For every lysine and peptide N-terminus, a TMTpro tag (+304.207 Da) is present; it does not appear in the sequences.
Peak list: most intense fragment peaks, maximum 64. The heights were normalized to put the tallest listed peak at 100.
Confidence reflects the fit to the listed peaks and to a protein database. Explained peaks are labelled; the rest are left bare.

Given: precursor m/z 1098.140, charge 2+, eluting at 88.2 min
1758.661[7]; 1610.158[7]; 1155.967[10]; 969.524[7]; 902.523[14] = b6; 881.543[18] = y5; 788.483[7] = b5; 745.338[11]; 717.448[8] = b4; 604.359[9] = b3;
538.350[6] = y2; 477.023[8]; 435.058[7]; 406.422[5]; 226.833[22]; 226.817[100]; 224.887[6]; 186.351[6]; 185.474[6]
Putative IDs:
1. EVAIANPMALPFVSK (confidence 90%)
Matched intensity: 24%; Backbone bonds with an ion: 6 of 14; Order not fixed by the main ion series: E1-A3, P7-L10, P11-V13, S14-K15

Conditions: The proteins had been digested by trypsin. MS/MS acquired on Orbitrap Fusion Lumos.